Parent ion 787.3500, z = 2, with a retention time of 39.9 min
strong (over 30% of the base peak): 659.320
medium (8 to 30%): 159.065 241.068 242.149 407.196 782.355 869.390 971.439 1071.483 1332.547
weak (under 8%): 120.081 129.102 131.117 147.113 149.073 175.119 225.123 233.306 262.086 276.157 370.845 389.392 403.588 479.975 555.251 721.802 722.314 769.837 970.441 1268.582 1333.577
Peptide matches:
1) IQNM(ox)TTSPMFMEK: fairly high, 90%
Elemental formula: C66H108N16O22S3; Theoretical neutral mass: 1572.6986 Da; Matched intensity: 42%; Cleavages seen: 8 of 12; Protein: Trafficking protein particle complex subunit 13 (TRAPPC13, A5PLN9)
What each peak is: 120.081: imm(F), 129.102: y1-18, 147.113: y1, 225.123: b2-17, 242.149: b2, 262.086: internal NM(ox), 276.157: y2, 407.196: y3, 721.802: y12-18^2, 782.355: y6, 869.390: y7, 970.441: y8, 1071.483: y9, 1332.547: y11

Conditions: This one is from Homo sapiens. Precursors were fragmented using HCD.